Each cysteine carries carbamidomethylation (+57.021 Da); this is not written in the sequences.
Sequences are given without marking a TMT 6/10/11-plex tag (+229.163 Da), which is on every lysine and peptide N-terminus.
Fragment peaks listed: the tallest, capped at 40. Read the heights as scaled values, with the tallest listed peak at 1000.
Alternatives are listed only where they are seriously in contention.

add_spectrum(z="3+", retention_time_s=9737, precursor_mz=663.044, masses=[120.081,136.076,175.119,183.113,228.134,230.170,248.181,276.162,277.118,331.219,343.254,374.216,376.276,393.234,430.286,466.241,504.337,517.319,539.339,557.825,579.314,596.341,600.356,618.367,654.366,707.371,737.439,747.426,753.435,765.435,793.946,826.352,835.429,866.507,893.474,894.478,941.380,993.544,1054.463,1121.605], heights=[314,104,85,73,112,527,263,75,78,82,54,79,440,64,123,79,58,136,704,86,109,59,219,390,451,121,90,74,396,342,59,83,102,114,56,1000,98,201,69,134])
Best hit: TVSTFEVQIVDYK (0.99)
Modified residues: only the fixed ones | Monoisotopic mass: 1986.1079 Da | Explained intensity: 77%
Fragment annotation:
  376.28 y1
  539.34 y2
  654.37 y3
  753.44 y4
  331.22 b1
  430.29 b2
  517.32 b3
  618.37 b4
  765.44 b5
  894.48 b6
  993.54 b7
  1121.61 b8
  600.36 b4-H2O
  747.43 b5-H2O
  737.44 a5
  228.13 VQ internal
  277.12 FE internal
  120.08 immonium F
  136.08 immonium Y
  230.17 intact tag
Probable co-eluting peptide: YWQQVIDMNDYQR (3+), giving y1 175.12, y3 466.24, b2 579.31, b3 707.37, y6 826.35, b4 835.43, y7 941.38, y8 1054.46

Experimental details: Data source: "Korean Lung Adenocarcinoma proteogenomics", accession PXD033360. This sample is of Homo sapiens origin. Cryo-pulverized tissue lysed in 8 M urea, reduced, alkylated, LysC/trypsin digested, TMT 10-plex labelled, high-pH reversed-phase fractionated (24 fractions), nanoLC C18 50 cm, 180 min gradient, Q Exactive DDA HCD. Conditions of this sample: material: lung tissue; clinical group: never-smoker lung adenocarcinoma without EGFR or ALK alteration; extract: tryptic peptides, high-pH reversed-phase fraction, global proteome; fraction: 22. Digestion was done with trypsin. Note that the data were acquired on Q Exactive with HCD fragmentation.